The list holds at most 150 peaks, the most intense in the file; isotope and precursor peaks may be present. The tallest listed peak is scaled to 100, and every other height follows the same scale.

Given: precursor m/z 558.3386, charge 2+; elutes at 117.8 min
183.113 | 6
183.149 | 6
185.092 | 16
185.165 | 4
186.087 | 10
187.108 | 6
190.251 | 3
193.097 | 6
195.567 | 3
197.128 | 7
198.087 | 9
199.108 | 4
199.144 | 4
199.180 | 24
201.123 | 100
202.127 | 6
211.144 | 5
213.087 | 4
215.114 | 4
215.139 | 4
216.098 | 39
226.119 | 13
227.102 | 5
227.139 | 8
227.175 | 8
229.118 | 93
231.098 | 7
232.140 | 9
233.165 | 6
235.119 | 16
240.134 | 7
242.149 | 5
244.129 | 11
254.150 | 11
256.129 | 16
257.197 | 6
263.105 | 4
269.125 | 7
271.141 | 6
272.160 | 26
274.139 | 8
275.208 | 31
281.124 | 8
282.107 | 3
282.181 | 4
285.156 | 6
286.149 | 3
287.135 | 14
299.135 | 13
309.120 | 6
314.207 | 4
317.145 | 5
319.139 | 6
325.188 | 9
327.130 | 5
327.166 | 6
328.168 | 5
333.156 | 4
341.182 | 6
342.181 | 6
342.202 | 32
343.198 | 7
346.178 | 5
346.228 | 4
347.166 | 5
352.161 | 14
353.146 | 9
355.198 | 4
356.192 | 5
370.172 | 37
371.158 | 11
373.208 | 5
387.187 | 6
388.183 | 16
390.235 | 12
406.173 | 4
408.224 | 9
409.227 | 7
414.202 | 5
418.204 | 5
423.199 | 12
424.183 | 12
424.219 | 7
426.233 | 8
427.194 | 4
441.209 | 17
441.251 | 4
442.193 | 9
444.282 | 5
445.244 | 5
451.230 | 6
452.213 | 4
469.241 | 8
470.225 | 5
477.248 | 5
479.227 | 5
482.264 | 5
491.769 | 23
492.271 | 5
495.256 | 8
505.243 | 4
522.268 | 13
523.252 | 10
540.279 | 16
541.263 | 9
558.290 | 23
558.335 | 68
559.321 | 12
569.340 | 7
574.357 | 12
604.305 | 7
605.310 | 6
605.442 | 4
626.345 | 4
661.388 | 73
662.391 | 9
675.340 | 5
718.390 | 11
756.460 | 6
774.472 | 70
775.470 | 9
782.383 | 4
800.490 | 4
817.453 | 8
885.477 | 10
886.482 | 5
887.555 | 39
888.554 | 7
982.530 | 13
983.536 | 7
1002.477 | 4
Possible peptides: {"DLLLSALDKK": "99%"}
Molecular formula: C50H90N12O16
Precursor error: +2.6 ppm
Intensity explained: 41%
Source protein: Magnesium transporter MgtE (mgtE, Q8KBD4)
Position in protein: 186-195
Peaks accounted for: a2+ (201.123), a2+ M+1 (202.127), b2+ (229.118), internal-LSA-H2O (254.150), y2-H2O+ (257.197), internal-LSA (272.160), y2+ (275.208), a3+ (314.207), b3+ (342.202), y3-NH3+ (373.208), internal-SALD (387.187), y3+ (390.235), y8++ (444.282), prec++ (558.335), y5+ (574.357), y6+ (661.388), y6+ M+1 (662.391), y7-H2O+ (756.460), y7+ (774.472), y7+ M+1 (775.470), y8+ (887.555), y8+ M+1 (888.554)
Probable co-eluting peptide: GNFIMKPPLASVENR, 3+, precursor 558.30. Ions: b3+ (319.139), y3+ (418.204), y5+ (604.305), y6+ (675.340), y8+ (885.477), y9+ (982.530)

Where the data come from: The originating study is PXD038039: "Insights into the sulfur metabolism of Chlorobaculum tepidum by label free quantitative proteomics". Taxonomy: Chlorobaculum tepidum TLS. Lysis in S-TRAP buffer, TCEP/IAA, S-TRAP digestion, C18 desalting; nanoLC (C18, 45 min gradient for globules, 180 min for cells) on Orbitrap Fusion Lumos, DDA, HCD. Conditions of this sample: material: whole cell lysate; time: 20 hours post incubation. The digestion used trypsin. Fragmentation | HCD.